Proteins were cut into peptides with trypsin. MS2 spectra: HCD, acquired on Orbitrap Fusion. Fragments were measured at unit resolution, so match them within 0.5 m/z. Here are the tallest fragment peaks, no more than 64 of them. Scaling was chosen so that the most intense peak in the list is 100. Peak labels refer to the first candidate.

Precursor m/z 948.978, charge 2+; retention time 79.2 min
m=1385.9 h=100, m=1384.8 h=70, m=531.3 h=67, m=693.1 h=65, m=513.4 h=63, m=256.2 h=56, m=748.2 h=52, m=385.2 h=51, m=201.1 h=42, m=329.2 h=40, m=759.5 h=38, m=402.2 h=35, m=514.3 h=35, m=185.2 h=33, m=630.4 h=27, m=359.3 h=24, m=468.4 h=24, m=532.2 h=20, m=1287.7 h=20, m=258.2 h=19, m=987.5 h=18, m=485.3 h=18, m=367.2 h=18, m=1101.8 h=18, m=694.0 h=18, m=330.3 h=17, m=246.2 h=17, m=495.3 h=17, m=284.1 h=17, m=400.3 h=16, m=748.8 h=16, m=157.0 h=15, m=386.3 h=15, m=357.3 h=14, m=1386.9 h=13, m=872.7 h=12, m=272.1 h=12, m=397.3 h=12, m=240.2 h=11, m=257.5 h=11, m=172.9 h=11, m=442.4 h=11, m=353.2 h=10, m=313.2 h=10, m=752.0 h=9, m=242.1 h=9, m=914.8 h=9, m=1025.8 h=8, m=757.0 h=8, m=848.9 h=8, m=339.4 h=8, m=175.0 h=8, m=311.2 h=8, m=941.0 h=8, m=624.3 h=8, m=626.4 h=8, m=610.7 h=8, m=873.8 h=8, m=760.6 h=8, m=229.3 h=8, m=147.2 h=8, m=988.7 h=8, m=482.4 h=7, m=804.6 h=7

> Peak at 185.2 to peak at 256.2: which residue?
The peaks are 71.0 apart, matching alanine (A) with residue mass 71.0.

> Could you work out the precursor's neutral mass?
Taking the proton mass 1.00728 off the m/z and then multiplying by 2 gives 1895.941 Da.

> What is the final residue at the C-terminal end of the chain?
Arginine [R].

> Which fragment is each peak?
y2 +AR 246.2; y3 +I 359.3; y5 +GD 531.3; y6 +V 630.4; y7 +E 759.5; y8 +I 872.7; y9 +D 987.5; y10 +N 1101.8; y11 +W 1287.7; y12 +P 1384.8; y12++ 693.1; y13++ +Q 757.0; b2 +LA 185.2; b3 +A 256.2; b4 +E 385.2; b5 +Q 513.4; y2-NH3 229.3; b4-H2O 367.2; b5-H2O 495.3; a4 357.3; a5 485.3; b4 13C 386.3; y5 13C 532.2; y7 13C 760.6; y8 13C 873.8; y9 13C 988.7

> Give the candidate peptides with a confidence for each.
1. LAAEQPWNDIEVGDIAR | confident, 99%

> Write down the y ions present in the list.
y2, y3, y5, y6, y7, y8, y9, y10, y11, y12 and y13.

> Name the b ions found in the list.
b2, b3, b4 and b5.